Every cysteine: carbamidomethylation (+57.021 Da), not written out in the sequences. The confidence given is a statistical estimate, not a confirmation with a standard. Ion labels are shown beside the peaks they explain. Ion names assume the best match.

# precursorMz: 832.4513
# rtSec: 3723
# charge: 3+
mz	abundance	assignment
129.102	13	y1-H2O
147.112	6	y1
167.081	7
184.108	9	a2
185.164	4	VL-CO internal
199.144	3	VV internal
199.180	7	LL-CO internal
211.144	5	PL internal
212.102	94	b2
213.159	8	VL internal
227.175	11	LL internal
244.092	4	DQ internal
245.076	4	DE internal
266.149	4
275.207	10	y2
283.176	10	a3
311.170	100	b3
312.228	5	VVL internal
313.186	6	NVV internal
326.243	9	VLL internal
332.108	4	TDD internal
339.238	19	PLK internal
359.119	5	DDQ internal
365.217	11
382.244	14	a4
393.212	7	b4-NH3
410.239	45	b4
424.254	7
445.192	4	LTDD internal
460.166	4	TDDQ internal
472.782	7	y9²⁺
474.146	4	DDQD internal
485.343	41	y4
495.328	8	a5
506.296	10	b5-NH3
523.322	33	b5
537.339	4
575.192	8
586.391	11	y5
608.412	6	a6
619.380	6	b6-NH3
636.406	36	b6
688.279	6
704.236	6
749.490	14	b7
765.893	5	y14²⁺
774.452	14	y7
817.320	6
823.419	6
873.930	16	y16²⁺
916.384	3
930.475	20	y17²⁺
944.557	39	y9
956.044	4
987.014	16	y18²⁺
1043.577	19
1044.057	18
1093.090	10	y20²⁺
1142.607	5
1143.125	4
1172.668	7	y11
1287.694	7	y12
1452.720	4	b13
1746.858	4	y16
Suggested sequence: PNVVLLLTDDQDEVLGGMTPLKK
ID confidence: 99%
Mods: none | Formula: C110H187N27O36S | Mass error: -1.3 ppm | Intensity explained: 86% | Bond coverage: 16 of 22 | Protein: N-acetylglucosamine-6-sulfatase (GNS, P15586) | Protein's organism: Homo sapiens | Precursor neutral mass: 2494.332 Da

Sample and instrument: Biological source: Homo sapiens. Cleaved with trypsin. For these spectra the fragmentation method was HCD.